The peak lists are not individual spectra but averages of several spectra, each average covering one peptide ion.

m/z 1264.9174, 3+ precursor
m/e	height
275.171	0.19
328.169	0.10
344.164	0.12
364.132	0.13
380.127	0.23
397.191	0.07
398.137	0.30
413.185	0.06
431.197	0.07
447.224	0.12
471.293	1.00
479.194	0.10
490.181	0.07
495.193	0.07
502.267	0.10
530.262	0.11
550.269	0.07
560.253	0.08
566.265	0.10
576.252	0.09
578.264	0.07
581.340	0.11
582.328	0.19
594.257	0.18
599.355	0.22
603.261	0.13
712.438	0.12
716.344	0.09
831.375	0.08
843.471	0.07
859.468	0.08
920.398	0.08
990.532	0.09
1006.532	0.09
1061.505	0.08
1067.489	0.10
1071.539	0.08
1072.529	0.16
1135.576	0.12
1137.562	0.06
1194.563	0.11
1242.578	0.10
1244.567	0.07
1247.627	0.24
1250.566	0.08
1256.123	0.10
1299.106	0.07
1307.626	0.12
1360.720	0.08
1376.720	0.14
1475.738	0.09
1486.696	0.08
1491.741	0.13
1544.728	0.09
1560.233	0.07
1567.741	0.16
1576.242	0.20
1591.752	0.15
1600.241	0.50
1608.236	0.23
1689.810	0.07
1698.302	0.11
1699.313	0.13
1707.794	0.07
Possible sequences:
1. YSM[+15.9949]PVPMMNIIN[+0.9840]GGEHADNNVDIQEFM[+15.9949]IQPVGAK	60%
2. YSM[+15.9949]PVPMM[+15.9949]NIINGGEHADN[+0.9840]NVDIQEFMIQPVGAK	10%
3. YSM[+15.9949]PVPM[+15.9949]MNIINGGEHADN[+0.9840]NVDIQEFMIQPVGAK	10%
4. YSM[+15.9949]PVPMMNIINGGEHADN[+0.9840]NVDIQEFM[+15.9949]IQPVGAK	5%
Protein's organism: Escherichia coli
Ions assigned for the first candidate: 275.171 y_3; 328.169 int(VPM); 344.164 int(M[+15.9949]PV); 380.127 b_3-H2O; 398.137 b_3; 431.197 b_4-CH4SO; 471.293 y_5; 495.193 b_4; 530.262 b_5-CH4SO; 566.265 a_5; 576.252 b_5-H2O; 582.328 y_6-NH3; 594.257 b_5; 599.355 y_6; 712.438 y_7; 859.468 y_8; 1006.532 y_9; 1135.576 y_10; 1250.566 y_23^2+; 1376.720 y_12; 1491.741 y_13; 1591.752 y_29-NH3^2+; 1600.241 y_29^2+; 1689.810 y_31-NH3^2+; 1698.302 y_31^2+

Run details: Sample organism: Escherichia coli. Fragmentation | HCD.